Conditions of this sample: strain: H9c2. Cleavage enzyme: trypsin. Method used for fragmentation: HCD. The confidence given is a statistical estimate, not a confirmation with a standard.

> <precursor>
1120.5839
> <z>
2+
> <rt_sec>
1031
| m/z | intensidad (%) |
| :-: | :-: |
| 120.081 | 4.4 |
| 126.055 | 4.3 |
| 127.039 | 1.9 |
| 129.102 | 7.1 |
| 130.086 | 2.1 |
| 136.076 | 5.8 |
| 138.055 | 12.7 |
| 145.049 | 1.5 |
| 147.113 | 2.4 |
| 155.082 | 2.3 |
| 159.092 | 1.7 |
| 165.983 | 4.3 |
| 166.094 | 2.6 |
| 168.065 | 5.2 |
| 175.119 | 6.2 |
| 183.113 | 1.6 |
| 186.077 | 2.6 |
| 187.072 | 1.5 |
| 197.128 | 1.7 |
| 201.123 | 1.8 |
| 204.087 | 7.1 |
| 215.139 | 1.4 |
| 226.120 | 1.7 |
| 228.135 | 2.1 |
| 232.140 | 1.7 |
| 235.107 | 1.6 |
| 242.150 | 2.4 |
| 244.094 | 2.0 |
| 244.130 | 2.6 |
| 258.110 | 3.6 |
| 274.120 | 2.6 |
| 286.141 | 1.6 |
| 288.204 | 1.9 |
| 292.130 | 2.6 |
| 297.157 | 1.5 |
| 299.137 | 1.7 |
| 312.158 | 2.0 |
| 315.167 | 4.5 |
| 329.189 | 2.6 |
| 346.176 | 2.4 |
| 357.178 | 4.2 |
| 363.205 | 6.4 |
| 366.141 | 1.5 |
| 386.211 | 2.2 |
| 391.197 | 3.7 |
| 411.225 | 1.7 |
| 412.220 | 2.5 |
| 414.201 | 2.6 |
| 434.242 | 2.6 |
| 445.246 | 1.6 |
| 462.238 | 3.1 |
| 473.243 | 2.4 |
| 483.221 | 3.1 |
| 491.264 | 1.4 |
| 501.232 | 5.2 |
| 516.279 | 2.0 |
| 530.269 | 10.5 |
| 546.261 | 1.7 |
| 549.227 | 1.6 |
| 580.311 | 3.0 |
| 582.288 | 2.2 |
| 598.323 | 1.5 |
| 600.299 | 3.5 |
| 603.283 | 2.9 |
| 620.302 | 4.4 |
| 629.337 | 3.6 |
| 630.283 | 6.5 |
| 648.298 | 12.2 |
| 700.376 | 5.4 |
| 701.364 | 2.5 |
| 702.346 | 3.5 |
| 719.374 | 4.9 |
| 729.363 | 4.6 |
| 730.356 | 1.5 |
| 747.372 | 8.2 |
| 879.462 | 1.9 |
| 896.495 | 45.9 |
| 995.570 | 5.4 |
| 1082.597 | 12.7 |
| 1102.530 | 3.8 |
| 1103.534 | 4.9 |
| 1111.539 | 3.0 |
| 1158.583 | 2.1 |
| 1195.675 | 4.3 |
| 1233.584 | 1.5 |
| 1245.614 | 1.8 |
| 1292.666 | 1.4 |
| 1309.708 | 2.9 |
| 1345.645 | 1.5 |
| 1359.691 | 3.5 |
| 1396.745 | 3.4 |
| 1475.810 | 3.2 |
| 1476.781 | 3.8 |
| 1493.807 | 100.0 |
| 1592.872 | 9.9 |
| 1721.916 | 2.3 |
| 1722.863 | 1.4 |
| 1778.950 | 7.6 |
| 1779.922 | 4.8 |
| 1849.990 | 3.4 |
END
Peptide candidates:
#1 FSGVAGEVPSNLSVPVAVGSGPGR, 99%
Formula: C98H158N28O32
Calculated mass: 2239.1597 Da
Mass error: -2.9 ppm
Explained intensity: 71%
Backbone bonds with an ion: 21 of 23
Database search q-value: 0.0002
Neutral mass: 2239.153 Da
Annotated peaks: 120.081 F immonium; 155.082 GP internal; 175.119 y1; 183.113 LS-H2O internal; 187.072 GE internal; 197.128 VP internal; 201.123 LS internal; 226.120 SGV-H2O internal; 228.135 NL internal; 232.140 y2; 235.107 b2; 244.130 SGV internal; 258.110 AGE internal; 274.120 b3-H2O; 286.141 GEV internal; 292.130 b3; 297.157 SNL-H2O internal; 299.137 PSN internal; 315.167 SNL internal; 329.189 y3; 357.178 VAGE internal; 363.205 a4; 386.211 y4; 391.197 b4; 412.220 PSNL internal; 434.242 a5; 462.238 b5; 473.243 y5; 530.269 y6; 598.323 PSNLSV internal; 620.302 a7; 629.337 y7; 630.283 b7-H2O; 648.298 b7; 700.376 y8; 719.374 a8; 729.363 b8-H2O; 747.372 b8; 879.462 y10-NH3; 896.495 y10; 995.570 y11; 1082.597 y12; 1158.583 b12; 1195.675 y13; 1245.614 b13; 1309.708 y14; 1396.745 y15; 1475.810 y16-H2O; 1476.781 y16-NH3; 1493.807 y16; 1592.872 y17; 1721.916 y18; 1778.950 y19; 1849.990 y20